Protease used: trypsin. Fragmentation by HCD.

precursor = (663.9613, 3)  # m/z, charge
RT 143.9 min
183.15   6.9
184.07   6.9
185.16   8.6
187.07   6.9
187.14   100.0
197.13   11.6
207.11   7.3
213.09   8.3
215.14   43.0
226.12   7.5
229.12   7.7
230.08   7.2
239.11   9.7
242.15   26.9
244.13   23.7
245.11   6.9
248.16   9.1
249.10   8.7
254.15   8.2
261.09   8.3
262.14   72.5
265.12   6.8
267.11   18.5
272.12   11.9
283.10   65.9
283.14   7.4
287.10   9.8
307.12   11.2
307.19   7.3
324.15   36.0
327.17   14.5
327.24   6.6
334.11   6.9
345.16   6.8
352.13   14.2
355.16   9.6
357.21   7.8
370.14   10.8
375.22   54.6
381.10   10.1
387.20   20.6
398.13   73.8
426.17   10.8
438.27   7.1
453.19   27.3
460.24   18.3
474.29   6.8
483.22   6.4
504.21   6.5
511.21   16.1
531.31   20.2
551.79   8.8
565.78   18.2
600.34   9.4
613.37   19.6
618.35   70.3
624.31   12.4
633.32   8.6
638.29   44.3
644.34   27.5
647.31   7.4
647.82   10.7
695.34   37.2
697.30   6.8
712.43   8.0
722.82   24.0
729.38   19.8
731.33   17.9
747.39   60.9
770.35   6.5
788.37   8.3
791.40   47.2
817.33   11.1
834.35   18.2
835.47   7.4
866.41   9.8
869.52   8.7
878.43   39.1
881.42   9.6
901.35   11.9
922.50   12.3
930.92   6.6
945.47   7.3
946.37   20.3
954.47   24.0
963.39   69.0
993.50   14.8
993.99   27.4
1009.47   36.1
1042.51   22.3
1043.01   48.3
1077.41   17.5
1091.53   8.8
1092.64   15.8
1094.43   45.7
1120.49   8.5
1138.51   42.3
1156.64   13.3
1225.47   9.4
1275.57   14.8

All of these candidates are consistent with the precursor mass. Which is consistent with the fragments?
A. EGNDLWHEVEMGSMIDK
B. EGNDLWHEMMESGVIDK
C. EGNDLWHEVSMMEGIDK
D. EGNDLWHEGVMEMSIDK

Answer: B, EGNDLWHEMMESGVIDK.

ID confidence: 99%
What each peak is: 398.13: b(4)-18, 262.14: y(2), 618.35: y(6), 963.39: b(8)-18, 283.10: b(3)-18, 747.39: y(7), 375.22: y(3), 1094.43: b(9)-18, 638.29: y(11)^2, 1138.51: y(10), 878.43: y(8), 1009.47: y(9), 324.15: internal WH, 453.19: internal WHE, 722.82: y(12)-17^2, 244.13: y(2)-18, 531.31: y(5), 729.38: y(7)-18, 267.11: internal HE, 834.35: b(7)-18, 731.33: y(12)^2, 511.21: b(5)-18, 1275.57: y(11), 287.10: internal GND, 239.11: internal HE-28, 1225.47: b(10)-18, 249.10: internal HE-18, 261.09: internal EM, 357.21: y(3)-18, 229.12: internal DL, 230.08: internal ND, 245.11: y(2)-17, 187.07: b(2), 697.30: b(6)-18, 474.29: y(4), 930.92: y(16)^2